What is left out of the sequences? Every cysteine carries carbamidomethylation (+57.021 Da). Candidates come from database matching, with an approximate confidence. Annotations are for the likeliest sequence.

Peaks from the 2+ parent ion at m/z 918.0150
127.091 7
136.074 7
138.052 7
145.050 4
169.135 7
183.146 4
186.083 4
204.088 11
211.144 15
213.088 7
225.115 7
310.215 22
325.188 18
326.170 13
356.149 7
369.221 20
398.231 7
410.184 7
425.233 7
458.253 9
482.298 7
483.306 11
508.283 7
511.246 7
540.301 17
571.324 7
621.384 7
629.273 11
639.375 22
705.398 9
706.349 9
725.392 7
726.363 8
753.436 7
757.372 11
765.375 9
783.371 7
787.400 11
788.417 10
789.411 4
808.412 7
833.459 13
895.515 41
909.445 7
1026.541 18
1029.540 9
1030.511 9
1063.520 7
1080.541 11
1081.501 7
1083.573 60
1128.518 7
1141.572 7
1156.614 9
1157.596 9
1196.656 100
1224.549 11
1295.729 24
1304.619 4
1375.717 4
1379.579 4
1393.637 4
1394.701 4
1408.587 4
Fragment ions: 211.144 = internal PL | 213.088 = internal DP | 310.215 = internal PLV | 325.188 = internal PQV | 326.170 = internal LDP | 458.253 = y3 | 540.301 = b5 | 639.375 = b6 | 753.436 = y13++ | 895.515 = y7 | 1026.541 = y8 | 1083.573 = y9 | 1196.656 = y10 | 1295.729 = y11
Sequence: TLDPLVIGMPQVLWPR
Match confidence: confident
Calculated mass: 1834.0175 Da; Precursor mass error: -1.1 ppm; Order not shown by the fragments: T1-D3, P4-L5, P10-L13, W14-R16

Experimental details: The sample comes from Sus scrofa domesticus. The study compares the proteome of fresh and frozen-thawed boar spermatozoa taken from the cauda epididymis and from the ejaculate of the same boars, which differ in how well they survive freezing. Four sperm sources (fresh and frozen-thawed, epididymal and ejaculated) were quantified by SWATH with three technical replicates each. Recorded for this sample: material: spermatozoa. The peptides result from digestion with trypsin. Data were collected on TripleTOF 5600.